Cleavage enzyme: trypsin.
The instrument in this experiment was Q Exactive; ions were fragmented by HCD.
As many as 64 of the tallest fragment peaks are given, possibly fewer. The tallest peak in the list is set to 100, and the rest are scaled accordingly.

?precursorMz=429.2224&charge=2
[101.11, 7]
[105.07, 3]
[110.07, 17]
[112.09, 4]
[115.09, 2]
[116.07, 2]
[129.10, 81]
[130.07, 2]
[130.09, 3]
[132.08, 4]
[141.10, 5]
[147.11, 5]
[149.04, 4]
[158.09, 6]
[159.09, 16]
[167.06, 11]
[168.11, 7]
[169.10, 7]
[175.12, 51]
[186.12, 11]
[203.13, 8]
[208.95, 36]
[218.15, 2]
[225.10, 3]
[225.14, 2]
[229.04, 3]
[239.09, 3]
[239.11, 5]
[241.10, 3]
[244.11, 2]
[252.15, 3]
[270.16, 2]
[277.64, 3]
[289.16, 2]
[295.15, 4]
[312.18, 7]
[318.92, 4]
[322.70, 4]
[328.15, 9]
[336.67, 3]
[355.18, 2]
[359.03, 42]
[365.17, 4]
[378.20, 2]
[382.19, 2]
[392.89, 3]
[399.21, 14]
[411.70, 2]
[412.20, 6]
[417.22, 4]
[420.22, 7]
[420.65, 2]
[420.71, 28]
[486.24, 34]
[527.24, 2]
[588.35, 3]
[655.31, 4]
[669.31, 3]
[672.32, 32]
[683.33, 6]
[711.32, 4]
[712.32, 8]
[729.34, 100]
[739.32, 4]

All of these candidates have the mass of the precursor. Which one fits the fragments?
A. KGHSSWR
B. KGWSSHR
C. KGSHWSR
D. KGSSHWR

Candidate B.

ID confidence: confident
Peak identities:
101.11 → a1
110.07 → imm(H)
112.09 → imm(R-NH3)
158.09 → y1-NH3
159.09 → imm(W)
168.11 → b2-H2O
169.10 → b2-NH3
175.12 → y1
186.12 → b2
225.10 → internal SH
244.11 → internal GW
295.15 → y2-NH3
312.18 → y2
328.15 → y5-NH3++
336.67 → y5++
355.18 → b3-NH3
365.17 → y6++
382.19 → y3-NH3
399.21 → y3
420.22 → precursor-H2O++
420.71 → precursor-NH3++
486.24 → y4
672.32 → y5
683.33 → b6
712.32 → y6-NH3
729.34 → y6